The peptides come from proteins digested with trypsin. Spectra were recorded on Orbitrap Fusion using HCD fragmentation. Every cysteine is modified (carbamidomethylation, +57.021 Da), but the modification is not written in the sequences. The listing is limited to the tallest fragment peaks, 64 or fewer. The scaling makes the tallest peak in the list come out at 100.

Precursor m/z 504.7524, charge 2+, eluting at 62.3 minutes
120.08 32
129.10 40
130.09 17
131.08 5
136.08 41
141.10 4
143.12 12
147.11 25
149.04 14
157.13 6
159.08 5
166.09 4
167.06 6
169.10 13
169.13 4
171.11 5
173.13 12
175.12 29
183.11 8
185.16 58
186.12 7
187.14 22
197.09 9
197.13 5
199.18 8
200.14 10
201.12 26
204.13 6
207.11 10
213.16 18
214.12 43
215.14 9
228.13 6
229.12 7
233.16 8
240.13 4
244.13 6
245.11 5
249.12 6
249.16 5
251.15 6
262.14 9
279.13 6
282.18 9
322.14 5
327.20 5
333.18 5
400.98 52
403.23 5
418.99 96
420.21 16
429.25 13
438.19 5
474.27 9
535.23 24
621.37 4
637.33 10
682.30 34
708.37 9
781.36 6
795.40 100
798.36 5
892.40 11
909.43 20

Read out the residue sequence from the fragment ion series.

Neutral precursor mass: 1007.490 Da, from m/z 504.7524 at charge 2+.

Reading from the C-terminal end, the y series starts at water plus a proton (19.018):
y1 147.11: +128.09 = K
y2 262.14: +115.03 = D
y3 333.18: +71.04 = A
y4 420.21: +87.03 = S
y5 535.23: +115.02 = D
y6 682.30: +147.07 = F
y7 795.40: +113.10 = L/I
y8 909.43: +114.03 = N
What remains between the final y ion and the whole peptide (MH+)? 99.07 = V

b ladder as read from the N-terminus, with a proton (1.007) as the base:
b2 214.12: +213.11 = a gap that could be G + R, or N + V
b3 327.20: +113.08 = L/I
b4 474.27: +147.07 = F

So the match is VNLFDSADK, and its mass works out to 1007.492 Da. The mass differences alone cannot distinguish L from I.

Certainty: 0.99
Assigned peaks: {"imm(F)": 120.08, "y1-H2O": 129.10, "y1-NH3": 130.09, "y1": 147.11, "a2": 186.12, "b2-NH3": 197.09, "b2": 214.12, "y2-H2O": 244.13, "y2-NH3": 245.11, "y2": 262.14, "b3": 327.20, "y3": 333.18, "y4": 420.21, "b4": 474.27, "y5": 535.23, "y6": 682.30, "y7": 795.40, "y8-NH3": 892.40, "y8": 909.43}